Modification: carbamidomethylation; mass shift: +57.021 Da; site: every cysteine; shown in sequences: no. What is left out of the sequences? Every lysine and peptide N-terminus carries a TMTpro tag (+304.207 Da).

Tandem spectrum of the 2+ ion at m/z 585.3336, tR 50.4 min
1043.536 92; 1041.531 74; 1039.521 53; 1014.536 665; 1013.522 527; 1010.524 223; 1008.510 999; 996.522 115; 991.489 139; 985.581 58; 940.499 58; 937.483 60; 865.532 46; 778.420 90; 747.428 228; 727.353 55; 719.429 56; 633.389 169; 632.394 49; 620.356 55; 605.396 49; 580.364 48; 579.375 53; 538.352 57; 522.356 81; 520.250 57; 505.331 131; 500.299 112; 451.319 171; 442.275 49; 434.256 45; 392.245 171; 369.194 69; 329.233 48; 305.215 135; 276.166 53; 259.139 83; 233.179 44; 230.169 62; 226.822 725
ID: SLQNFTR
ID confidence: 99%
PTMs: only the fixed ones
Monoisotopic mass: 1168.6525 Da
Error: +0.1 ppm
Cleavages seen: 5 of 6
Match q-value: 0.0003
Source protein: Uncharacterized protein (Bd3599, Q6MHF0)
Residues the ladder does not order: T6-R7
Labelled peaks: y2 = 276.166; y6 = 778.420; b1 = 392.245; b2 = 505.331; b3 = 633.389; b4 = 747.428; y2-NH3 = 259.139; y4-NH3 = 520.250; a3 = 605.396; cleaved tag = 305.215

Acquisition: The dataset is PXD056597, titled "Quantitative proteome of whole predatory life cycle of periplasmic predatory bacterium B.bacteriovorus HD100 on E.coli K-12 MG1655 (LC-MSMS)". In terms of species, the sample is from Bdellovibrio bacteriovorus HD100. The sample: strain: HD100 and K-12 MG1655; material: cell pellet; genotype: wild type; medium: Ca/HEPES buffer. The enzyme used for digestion was trypsin. The measurements were made on Orbitrap Fusion Lumos.